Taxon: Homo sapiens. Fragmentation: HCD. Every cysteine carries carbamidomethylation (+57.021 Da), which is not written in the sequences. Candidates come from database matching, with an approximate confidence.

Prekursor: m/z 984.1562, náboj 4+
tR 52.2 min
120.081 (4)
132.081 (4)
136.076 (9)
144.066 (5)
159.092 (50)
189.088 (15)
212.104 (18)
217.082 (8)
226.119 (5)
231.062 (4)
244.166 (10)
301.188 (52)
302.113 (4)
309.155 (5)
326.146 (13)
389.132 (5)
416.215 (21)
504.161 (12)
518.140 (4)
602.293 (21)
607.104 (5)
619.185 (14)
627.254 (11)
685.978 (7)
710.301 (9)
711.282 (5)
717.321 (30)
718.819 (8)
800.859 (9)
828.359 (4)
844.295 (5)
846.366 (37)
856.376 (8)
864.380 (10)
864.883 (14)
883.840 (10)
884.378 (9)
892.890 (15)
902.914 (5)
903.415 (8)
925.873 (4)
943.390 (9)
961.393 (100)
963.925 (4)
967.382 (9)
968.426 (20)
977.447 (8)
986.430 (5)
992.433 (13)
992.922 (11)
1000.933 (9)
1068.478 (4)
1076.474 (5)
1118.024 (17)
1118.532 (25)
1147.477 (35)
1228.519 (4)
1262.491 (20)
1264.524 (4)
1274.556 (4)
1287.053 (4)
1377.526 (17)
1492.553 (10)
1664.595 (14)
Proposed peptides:
1) N[+0.9840]TPNNWDTAFGHPQAYQGPATGDDDDWDEDWDGPK [possible, 60%]
2) NTPNNWDTAFGHPQ[+0.9840]AYQGPATGDDDDWDEDWDGPK [unlikely, 10%]
3) NTPNNWDTAFGHPQAYQ[+0.9840]GPATGDDDDWDEDWDGPK [unlikely, 5%]
4) NTPN[+0.9840]NWDTAFGHPQAYQGPATGDDDDWDEDWDGPK [unlikely, 5%]
The site of the modification is ambiguous.
Protein's organism: Homo sapiens
Measured neutral mass: 3932.596 Da
Explained peaks for the leading candidate:
120.081 (4) [F immonium]
132.081 (4) [unknown]
136.076 (9) [Y immonium]
144.066 (5) [unknown]
159.092 (50) [W immonium]
189.088 (15) [a2]
212.104 (18) [int(PN)]
217.082 (8) [b2]
226.119 (5) [int(PQ)]
231.062 (4) [int(DD)]
244.166 (10) [y2]
301.188 (52) [y3]
302.113 (4) [int(WD)]
309.155 (5) [unknown]
326.146 (13) [int(PNN)]
389.132 (5) [int(TGDD)]
416.215 (21) [y4]
504.161 (12) [unknown]
518.140 (4) [unknown]
602.293 (21) [y5]
607.104 (5) [unknown]
619.185 (14) [unknown]
627.254 (11) [int(PNNWD)]
685.978 (7) [unknown]
710.301 (9) [unknown]
711.282 (5) [b6-NH3]
717.321 (30) [y6]
718.819 (8) [unknown]
800.859 (9) [unknown]
828.359 (4) [y7-H2O]
844.295 (5) [unknown]
846.366 (37) [y7]
856.376 (8) [unknown]
864.380 (10) [unknown]
864.883 (14) [unknown]
883.840 (10) [unknown]
884.378 (9) [unknown]
892.890 (15) [unknown]
902.914 (5) [unknown]
903.415 (8) [unknown]
925.873 (4) [unknown]
943.390 (9) [y8-H2O]
961.393 (100) [y8]
963.925 (4) [unknown]
967.382 (9) [y17²⁺]
968.426 (20) [unknown]
977.447 (8) [unknown]
986.430 (5) [unknown]
992.433 (13) [unknown]
992.922 (11) [unknown]
1000.933 (9) [b18²⁺]
1068.478 (4) [unknown]
1076.474 (5) [b20-NH3²⁺]
1118.024 (17) [unknown]
1118.532 (25) [unknown]
1147.477 (35) [y9]
1228.519 (4) [unknown]
1262.491 (20) [y10]
1264.524 (4) [unknown]
1274.556 (4) [unknown]
1287.053 (4) [unknown]
1377.526 (17) [y11]
1492.553 (10) [y12]
1664.595 (14) [y14]